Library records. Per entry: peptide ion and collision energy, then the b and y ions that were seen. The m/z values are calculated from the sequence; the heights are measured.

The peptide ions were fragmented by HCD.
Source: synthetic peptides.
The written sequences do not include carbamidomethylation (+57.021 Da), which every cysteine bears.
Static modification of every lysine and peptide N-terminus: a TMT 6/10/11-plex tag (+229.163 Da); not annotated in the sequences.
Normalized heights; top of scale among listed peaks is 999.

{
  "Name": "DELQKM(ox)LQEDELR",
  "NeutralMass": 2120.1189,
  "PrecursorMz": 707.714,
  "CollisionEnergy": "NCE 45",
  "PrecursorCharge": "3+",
  "peakList": [[175.119,999,"y1"],[288.203,969,"y2"],[474.240,759,"b2"],[345.197,659,"b1"],[417.246,589,"y3"],[587.324,330,"b3"],[536.824,320,"b5(2+)"],[715.382,290,"b4"],[532.273,170,"y4"],[902.458,90,"y7"],[661.315,60,"y5"],[789.374,50,"y6"],[610.341,20,"b6(2+)"]]
}

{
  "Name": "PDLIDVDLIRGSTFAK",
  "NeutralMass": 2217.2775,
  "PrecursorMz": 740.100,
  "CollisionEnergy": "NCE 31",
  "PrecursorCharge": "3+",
  "peakList": [[718.427,999,"y11(2+)"],[611.379,749,"y9(2+)"],[718.919,500,"b11(2+)"],[783.445,500,"b5"],[889.025,500,"y14(2+)"],[997.540,500,"b7"],[442.250,250,"b2"],[995.584,250,"y7"]]
}

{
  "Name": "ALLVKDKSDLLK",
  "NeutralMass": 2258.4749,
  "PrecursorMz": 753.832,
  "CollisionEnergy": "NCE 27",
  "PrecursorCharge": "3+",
  "peakList": [[581.384,999,"y6(2+)"],[829.526,849,"b9(2+)"],[602.444,500,"y3"],[1098.729,250,"b6"],[549.868,220,"b6(2+)"],[980.145,190,"y11(2+)"],[867.061,150,"y9(2+)"],[376.276,130,"y1"],[923.603,130,"y10(2+)"],[772.013,110,"b8(2+)"],[817.526,110,"y8(2+)"],[638.897,100,"y7(2+)"],[1161.761,90,"y6"],[414.291,80,"b2"],[717.471,80,"y4"],[942.610,80,"b11(2+)"],[301.207,70,"b1"]]
}

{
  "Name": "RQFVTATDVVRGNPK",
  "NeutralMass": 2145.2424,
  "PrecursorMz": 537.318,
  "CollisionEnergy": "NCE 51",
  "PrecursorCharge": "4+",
  "peakList": [[574.817,999,"b8(2+)"],[473.328,829,"y2"],[376.276,619,"y1"],[386.271,340,"b1"],[257.669,250,"b2(2+)"],[431.261,250,"b5(2+)"],[499.819,220,"y7(2+)"],[331.203,160,"b3(2+)"],[743.433,160,"y12(2+)"],[193.639,140,"b1(2+)"],[466.779,130,"b6(2+)"],[517.303,130,"b7(2+)"],[380.737,110,"b4(2+)"],[643.375,110,"y10(2+)"],[661.398,110,"b3"],[1148.626,90,"b8"],[587.371,80,"y3"],[237.168,70,"y2(2+)"],[693.899,70,"y11(2+)"],[514.330,60,"b2"],[557.333,60,"y8(2+)"],[450.285,50,"y6(2+)"],[607.856,50,"y9(2+)"],[624.351,40,"b9(2+)"]]
}

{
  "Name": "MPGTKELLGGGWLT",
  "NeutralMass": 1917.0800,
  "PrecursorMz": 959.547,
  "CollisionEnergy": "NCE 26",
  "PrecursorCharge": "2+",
  "peakList": [[900.018,999,"b13(2+)"],[361.211,609,"b1"],[843.476,599,"b12(2+)"],[664.904,250,"b8(2+)"],[750.436,170,"b11(2+)"],[779.446,170,"y13(2+)"],[693.415,100,"b9(2+)"],[1557.884,100,"y13"],[608.362,80,"b7(2+)"],[721.926,70,"b10(2+)"],[233.150,30,"y2"],[590.293,30,"y6"],[1215.717,30,"b7"],[1328.801,30,"b8"],[703.377,20,"y7"],[816.461,20,"y8"],[973.591,20,"b5"],[616.333,10,"b4"],[945.504,10,"y9"],[1102.633,10,"b6"],[1499.866,10,"b11"]]
}

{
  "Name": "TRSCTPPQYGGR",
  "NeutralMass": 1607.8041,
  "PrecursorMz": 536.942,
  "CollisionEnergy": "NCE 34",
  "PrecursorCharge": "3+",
  "peakList": [[774.389,999,"y7"],[387.698,969,"y7(2+)"],[677.337,899,"y6"],[579.300,749,"b8(2+)"],[175.119,679,"y1"],[418.218,589,"b5(2+)"],[580.284,390,"y5"],[689.343,280,"b10(2+)"],[717.854,250,"b11(2+)"],[452.225,230,"y4"],[515.271,220,"b7(2+)"],[244.163,190,"b2(2+)"],[660.832,190,"b9(2+)"],[466.745,160,"b6(2+)"],[339.172,150,"y6(2+)"],[287.679,120,"b3(2+)"],[367.694,110,"b4(2+)"],[875.437,110,"y8"]]
}

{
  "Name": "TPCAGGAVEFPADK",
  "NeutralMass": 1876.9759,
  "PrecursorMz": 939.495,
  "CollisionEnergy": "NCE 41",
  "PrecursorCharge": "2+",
  "peakList": [[376.276,999,"y1"],[659.393,779,"y4"],[331.218,699,"b1"],[844.418,260,"b7"],[806.461,240,"y5"],[491.303,210,"y2"],[773.381,190,"b6"],[588.301,150,"b3"],[1072.529,150,"b9"],[943.487,130,"b8"],[935.504,90,"y6"],[562.340,70,"y3"],[716.360,70,"b5"],[774.390,50,"y13(2+)"],[1219.598,50,"b10"],[1034.572,40,"y7"],[1290.689,20,"y11"],[1547.773,20,"y13"],[1105.609,10,"y8"]]
}

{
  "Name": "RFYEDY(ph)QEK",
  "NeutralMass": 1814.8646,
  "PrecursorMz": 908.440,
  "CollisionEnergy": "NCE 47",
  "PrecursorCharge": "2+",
  "peakList": [[386.271,999,"b1"],[940.473,879,"b5"],[376.276,649,"y1"],[825.446,380,"b4"],[470.740,140,"b5(2+)"],[633.377,120,"y3"],[533.340,100,"b2"],[696.403,80,"b3"],[876.407,80,"y4"]]
}

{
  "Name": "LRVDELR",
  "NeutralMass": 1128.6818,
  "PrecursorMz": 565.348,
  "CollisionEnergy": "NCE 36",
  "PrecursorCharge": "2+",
  "peakList": [[288.203,999,"y2"],[713.451,609,"b4"],[175.119,509,"y1"],[842.493,470,"b5"],[417.246,400,"y3"],[955.577,170,"b6"],[357.229,150,"b4(2+)"],[421.750,60,"b5(2+)"],[478.292,60,"b6(2+)"],[631.341,60,"y5"],[343.254,50,"b1"],[499.355,50,"b2"],[532.273,20,"y4"],[598.424,20,"b3"],[394.225,10,"y6(2+)"],[787.442,10,"y6"]]
}